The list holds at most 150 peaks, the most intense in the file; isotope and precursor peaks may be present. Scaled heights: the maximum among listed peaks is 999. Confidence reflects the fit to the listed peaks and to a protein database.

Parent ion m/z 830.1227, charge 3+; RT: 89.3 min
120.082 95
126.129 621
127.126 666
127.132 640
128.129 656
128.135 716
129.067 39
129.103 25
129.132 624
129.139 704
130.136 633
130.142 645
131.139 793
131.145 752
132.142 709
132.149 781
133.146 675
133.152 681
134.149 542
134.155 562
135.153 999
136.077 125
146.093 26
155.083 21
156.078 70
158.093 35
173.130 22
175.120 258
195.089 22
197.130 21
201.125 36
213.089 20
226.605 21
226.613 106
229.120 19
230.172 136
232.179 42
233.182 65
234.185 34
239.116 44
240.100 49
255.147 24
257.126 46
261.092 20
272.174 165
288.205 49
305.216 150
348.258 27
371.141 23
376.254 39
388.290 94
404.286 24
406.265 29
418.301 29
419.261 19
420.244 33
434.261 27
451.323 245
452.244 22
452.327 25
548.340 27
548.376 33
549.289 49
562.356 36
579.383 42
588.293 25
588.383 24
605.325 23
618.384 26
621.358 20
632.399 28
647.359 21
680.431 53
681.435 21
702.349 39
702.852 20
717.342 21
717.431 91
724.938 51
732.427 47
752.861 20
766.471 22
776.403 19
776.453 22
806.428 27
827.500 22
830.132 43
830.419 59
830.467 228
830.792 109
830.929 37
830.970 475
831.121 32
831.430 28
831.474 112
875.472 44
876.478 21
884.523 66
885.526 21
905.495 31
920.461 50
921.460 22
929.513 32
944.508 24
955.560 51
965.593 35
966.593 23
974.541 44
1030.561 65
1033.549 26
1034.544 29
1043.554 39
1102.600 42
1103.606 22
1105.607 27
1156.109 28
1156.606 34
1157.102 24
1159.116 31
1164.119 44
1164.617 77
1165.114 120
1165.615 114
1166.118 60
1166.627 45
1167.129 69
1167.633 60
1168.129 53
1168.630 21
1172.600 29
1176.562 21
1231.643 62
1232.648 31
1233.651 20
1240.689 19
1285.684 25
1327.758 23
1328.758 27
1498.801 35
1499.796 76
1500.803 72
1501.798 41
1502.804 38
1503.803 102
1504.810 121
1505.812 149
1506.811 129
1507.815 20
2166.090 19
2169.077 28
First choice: [TMTpro]-EDLEELQAQYPNRFK[TMTpro]
Confidence in the match: secure
Mods: a TMTpro tag on the N-terminus and a TMTpro tag on K15
Chemical formula: C99[13C]14H176N24[15N]4O34
Calculated mass: 2487.3255 Da
Mass error: +8.3 ppm
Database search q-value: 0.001
Organism: Mus musculus
Observed mass: 2487.346 Da
Residues whose order the peaks leave open: L3-E5, A8-Y10, P11-F14
Peak labels: imm F 120.082 | tag reporter 126.129 | tag reporter 127.126 | tag reporter 127.132 | tag reporter 128.129 | tag reporter 128.135 | tag reporter 129.132 | tag reporter 129.139 | tag reporter 130.136 | tag reporter 130.142 | tag reporter 131.139 | tag reporter 131.145 | tag reporter 132.142 | tag reporter 132.149 | tag reporter 133.146 | tag reporter 133.152 | tag reporter 134.149 | tag reporter 134.155 | tag reporter 135.153 | imm Y 136.077 | tag ion 305.216 | a1 406.265 | b1 434.261 | y1 451.323 | y1 isotope 452.327 | b2 549.289 | y13+++ 647.359 | b5 920.461 | b5 isotope 921.460 | y5 965.593 | y5 isotope 966.593 | b6 1033.549 | b6 isotope 1034.544 | y8 1327.758 | y8 isotope 1328.758

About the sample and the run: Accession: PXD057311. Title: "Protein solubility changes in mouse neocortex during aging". The sample was taken from Mus musculus. Sample conditions: run type: fraction series; material: neocortex; fraction: basic pH fraction 64. Protein cleavage by trypsin. Instrument used: Orbitrap Exploris 480. Fragmentation used: HCD.